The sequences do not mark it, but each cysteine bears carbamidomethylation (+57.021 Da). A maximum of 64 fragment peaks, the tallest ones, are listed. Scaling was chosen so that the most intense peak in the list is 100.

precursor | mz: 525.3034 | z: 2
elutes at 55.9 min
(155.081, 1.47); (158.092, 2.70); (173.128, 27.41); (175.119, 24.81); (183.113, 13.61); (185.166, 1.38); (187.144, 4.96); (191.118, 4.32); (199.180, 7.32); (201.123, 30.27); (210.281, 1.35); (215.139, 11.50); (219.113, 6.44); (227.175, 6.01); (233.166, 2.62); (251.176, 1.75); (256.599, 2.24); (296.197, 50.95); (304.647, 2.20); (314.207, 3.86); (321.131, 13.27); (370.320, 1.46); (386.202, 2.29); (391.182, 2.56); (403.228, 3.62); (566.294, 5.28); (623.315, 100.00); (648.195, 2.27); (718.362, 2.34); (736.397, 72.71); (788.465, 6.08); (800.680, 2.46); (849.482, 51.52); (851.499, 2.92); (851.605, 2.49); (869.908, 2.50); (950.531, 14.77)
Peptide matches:
1. VTILGYVQ(+0.98)R (98%)
Elemental formula: C48H80N12O14
Error: +0.5 ppm
Bonds covered: 7 of 8
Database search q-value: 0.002
Precursor neutral mass: 1048.592 Da
Labelled peaks: y1-NH3 = 158.092, a2 = 173.128, y1 = 175.119, b2-H2O = 183.113, internal TI-CO = 187.144, internal IL-CO = 199.180, b2 = 201.123, internal TI = 215.139, internal IL = 227.175, b3-H2O = 296.197, b3 = 314.207, y3-NH3 = 386.202, y3 = 403.228, y4 = 566.294, y5 = 623.315, y6 = 736.397, y7 = 849.482, y8 = 950.531

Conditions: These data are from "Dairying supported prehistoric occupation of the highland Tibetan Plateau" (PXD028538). Enzymatic digestion was performed using trypsin. The peptides were measured on Q Exactive.